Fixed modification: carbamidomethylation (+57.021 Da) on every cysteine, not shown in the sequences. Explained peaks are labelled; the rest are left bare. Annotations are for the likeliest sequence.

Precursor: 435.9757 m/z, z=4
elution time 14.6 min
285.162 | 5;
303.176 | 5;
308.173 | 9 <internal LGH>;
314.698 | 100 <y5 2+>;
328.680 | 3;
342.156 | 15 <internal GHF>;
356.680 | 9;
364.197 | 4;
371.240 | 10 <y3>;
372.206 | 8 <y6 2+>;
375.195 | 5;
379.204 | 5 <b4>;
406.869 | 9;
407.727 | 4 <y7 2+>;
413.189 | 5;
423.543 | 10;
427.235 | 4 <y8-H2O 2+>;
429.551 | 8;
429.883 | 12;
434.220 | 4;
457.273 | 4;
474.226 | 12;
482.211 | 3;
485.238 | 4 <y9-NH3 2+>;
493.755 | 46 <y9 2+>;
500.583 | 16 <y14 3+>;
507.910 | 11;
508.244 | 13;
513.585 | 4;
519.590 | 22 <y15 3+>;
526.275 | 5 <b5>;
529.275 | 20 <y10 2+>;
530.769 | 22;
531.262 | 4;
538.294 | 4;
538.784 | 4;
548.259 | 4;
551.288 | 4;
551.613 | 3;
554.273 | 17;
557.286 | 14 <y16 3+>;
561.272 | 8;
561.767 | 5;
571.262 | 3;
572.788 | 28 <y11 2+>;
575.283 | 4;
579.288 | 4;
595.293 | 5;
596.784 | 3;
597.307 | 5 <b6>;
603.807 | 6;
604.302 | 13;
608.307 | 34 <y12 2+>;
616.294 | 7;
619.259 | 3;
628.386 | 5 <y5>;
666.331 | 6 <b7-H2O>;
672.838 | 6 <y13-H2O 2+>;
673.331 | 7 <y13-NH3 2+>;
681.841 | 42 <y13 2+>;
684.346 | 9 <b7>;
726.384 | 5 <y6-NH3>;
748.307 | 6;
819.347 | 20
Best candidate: ALGHFASADGADTRPVR
Est. probability: 99%
Alternatives: none
PTMs: none
Elemental formula: C74H117N25O24
Precursor mass error: +1.9 ppm
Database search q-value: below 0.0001
Protein: Protein nucleotidyltransferase YdiU (ydiU, Q1DDZ9)
Location: 372-388
Precursor neutral mass: 1739.874 Da
Stretches of unproven order: D9-G10, T13-R14, P15-R17
Likely interfering peptide: KGAVTISTNMAGR/3 at m/z 435.90, with 303.176 is y3, 434.220 is y4, 457.273 is b5, 548.259 is y5

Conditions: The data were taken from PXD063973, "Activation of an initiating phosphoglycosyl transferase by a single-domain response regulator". The specimen is from Myxococcus xanthus DK 1622. Digestion: trypsin. Acquisition: HCD on Orbitrap Exploris 480.